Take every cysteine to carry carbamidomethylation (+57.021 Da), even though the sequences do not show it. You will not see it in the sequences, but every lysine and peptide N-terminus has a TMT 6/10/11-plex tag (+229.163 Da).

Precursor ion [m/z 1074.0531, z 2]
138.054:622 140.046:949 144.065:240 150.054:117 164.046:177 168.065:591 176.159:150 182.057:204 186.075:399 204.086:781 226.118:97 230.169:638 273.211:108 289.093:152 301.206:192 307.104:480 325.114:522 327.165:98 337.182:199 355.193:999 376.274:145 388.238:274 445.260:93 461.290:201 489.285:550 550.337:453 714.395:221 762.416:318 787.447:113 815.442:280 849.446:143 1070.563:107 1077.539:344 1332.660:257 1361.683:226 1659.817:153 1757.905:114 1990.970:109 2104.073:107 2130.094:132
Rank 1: ASTPQTPGTPMSPDSSK (prob. 0.99)
Mods: only the fixed ones; Theoretical neutral mass: 2146.0982 Da; Precursor error: -3.0 ppm; Explained intensity: 37%; Cleavages seen: 10 of 16; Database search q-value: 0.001; Species: Nematostella vectensis; Neutral mass: 2146.092 Da; Residues whose order the peaks leave open: P4-Q5, P7-T9, P10-M11, P13-D14
Marked peaks: whole tag at 230.169, a1 at 273.211, b1 at 301.206, internal-TPQ at 327.165, y1 at 376.274, b2 at 388.238, a3 at 461.290, b3 at 489.285, y3 at 550.337, b5 at 714.395, y5 at 762.416, a6 at 787.447, b6 at 815.442, y6 at 849.446, b9 at 1070.563, y8 at 1077.539, y11 at 1332.660

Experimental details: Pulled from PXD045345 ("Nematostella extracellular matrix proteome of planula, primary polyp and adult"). The origin of the sample is Nematostella vectensis. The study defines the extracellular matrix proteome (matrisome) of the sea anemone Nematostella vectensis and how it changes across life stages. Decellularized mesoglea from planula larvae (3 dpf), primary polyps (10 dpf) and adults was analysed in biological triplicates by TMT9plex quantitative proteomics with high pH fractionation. Experimental condition: material: decellularized mesoglea (extracellular matrix). Protein cleavage by trypsin. Acquisition instrument: Q Exactive.